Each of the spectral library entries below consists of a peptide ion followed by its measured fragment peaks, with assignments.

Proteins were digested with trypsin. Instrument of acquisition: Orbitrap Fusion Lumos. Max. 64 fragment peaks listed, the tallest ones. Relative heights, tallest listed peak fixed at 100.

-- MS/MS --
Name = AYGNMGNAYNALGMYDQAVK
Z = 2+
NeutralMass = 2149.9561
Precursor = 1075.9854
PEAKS
129.102 <11> [y_1-H2O+]  130.086 <8> [y_1-NH3+]  136.075 <42> [Y immonium]  147.113 <19> [y_1+]  172.072 <13> [internal GN]
201.123 <9>  207.112 <45> [a_2+]  226.118 <7>  235.107 <26> [b_2+]  243.108 <10> [internal GNA]
244.092 <7> [internal DQ]  245.127 <9>  246.180 <14> [y_2+]  248.069 <7>  273.123 <8>
287.104 <12>  292.128 <11> [b_3+]  299.170 <10> [internal NAL]  300.191 <15> [y_3-NH3+]  303.111 <18> [internal GNM]
315.130 <17> [internal DQA]  317.217 <17> [y_3+]  335.133 <19> [internal YGN]  343.106 <8>  349.149 <14> [internal NAY]
357.123 <8>  361.150 <23>  374.149 <11> [internal MGNA]  389.145 <9> [b_4-NH3+]  406.170 <13> [b_4+]
407.151 <14>  427.267 <8> [y_4-H2O+]  428.249 <25> [y_4-NH3+]  437.143 <9>  444.191 <12>
445.275 <38> [y_4+]  457.149 <10>  461.214 <13>  478.191 <11> [internal YDQA]  492.189 <9>
520.191 <9> [b_5-NH3+]  528.189 <14>  537.210 <19> [b_5+]  545.216 <12>  560.303 <32> [y_5+]
646.223 <24>  666.254 <11>  674.227 <14>  691.254 <17> [b_7-NH3+]  708.289 <14>
723.367 <36> [y_6+]  762.287 <16> [b_8-NH3+]  765.326 <10>  775.341 <17>  779.330 <9>
854.410 <18> [y_7+]  911.426 <100> [y_8+]  1024.511 <49> [y_9+]  1095.540 <24> [y_10+]  1096.562 <18>
1209.587 <42> [y_11+]  1372.653 <35> [y_12+]  1443.694 <16> [y_13+]  1614.765 <17> [y_15+]
Estimated confidence: secure, 99%

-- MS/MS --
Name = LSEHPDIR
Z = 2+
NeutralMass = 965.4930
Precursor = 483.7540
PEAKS
110.071 <7> [H immonium]  112.087 <2> [R-NH3 immonium]  115.086 <2>  116.070 <1>  120.081 <1>
127.050 <2>  129.102 <1>  130.086 <1>  145.061 <1>  147.112 <1>
158.092 <4> [y_1-NH3+]  173.055 <2>  175.119 <14> [y_1+]  223.155 <3>  251.150 <5>
255.108 <1>  267.108 <1>  271.176 <2> [y_2-NH3+]  288.202 <10> [y_2+]  312.129 <2>
319.173 <2> [y_5++]  329.156 <3>  359.239 <14>  427.211 <2> [y_7++]  435.198 <2>
439.229 <1>  474.267 <6>  474.731 <3>  500.282 <6> [y_4+]  535.260 <1>
540.268 <2>  607.246 <15>  619.314 <2>  637.331 <12>  650.285 <1>
650.291 <1>  678.284 <13>  713.342 <4>  734.380 <1>  763.372 <6>
776.404 <7>  791.367 <7>  793.429 <19>  809.382 <2>  827.429 <2>
853.417 <1> [y_7+]  886.450 <6>  891.433 <1>  906.432 <2>  965.478 <100>
Estimated confidence: secure, 99%

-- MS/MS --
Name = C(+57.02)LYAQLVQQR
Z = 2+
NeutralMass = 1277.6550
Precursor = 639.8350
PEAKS
101.071 <5> [Q immonium]  110.071 <4>  114.102 <5>  120.081 <5>  130.065 <18>
133.043 <7> [a_1+]  136.075 <5> [Y immonium]  159.091 <34>  175.119 <9> [y_1+]  187.144 <11>
197.103 <5>  208.072 <7>  215.138 <5>  225.098 <47>  241.128 <4>
246.127 <31> [a_2+]  258.155 <8>  274.122 <17> [b_2+]  327.147 <4>  343.209 <4>
357.223 <20>  372.166 <24>  377.113 <4>  405.176 <9>  431.236 <7> [y_3+]
437.184 <13> [b_3+]  456.292 <17>  501.209 <22>  518.237 <9>  530.304 <10> [y_4+]
572.334 <11>  601.275 <5>  611.259 <4>  616.323 <46>  629.267 <49>
643.387 <11> [y_5+]  687.363 <10>  731.349 <63> [b_6-H2O+]  743.309 <10>  771.442 <14> [y_6+]
787.351 <11>  788.407 <22>  804.401 <4>  814.387 <4>  815.349 <28>
832.397 <100>  842.490 <24> [y_7+]  872.367 <23>  901.487 <8>  927.402 <9>
929.404 <6>  945.477 <27>  955.402 <42>  973.411 <26>  1002.528 <5>
1005.546 <41> [y_8+]  1028.517 <5>  1040.492 <20>  1046.530 <11>  1059.556 <6>
1068.486 <7>  1085.540 <4>  1086.512 <6>  1103.548 <14>
Estimated confidence: secure, 99%